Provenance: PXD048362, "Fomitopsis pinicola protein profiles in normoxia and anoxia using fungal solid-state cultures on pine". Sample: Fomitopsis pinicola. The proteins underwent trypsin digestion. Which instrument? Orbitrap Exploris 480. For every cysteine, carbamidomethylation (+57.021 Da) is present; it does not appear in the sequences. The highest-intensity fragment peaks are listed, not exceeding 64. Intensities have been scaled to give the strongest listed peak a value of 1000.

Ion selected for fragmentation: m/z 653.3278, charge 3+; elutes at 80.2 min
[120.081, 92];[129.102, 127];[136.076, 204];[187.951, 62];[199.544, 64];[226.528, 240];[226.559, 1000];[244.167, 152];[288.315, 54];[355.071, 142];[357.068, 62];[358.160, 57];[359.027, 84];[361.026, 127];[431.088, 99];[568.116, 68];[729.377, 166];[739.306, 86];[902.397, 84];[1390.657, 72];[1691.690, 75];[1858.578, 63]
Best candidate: YGHFYAYTLIDELQPK
Conf.: fairly confident
Modifications: none | Monoisotopic mass: 1956.9622 Da | Backbone bonds with an ion: 4 of 15 | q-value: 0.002 | Observed mass: 1956.962 Da | Order not shown by the fragments: Y1-A6, T8-I10, D11-Q14, P15-K16
Annotated peaks: 120.081 (Imm-F), 129.102 (y1-H2O), 136.076 (Imm-Y), 244.167 (y2), 358.160 (int IDE), 729.377 (y6), 739.306 (b6), 902.397 (b7)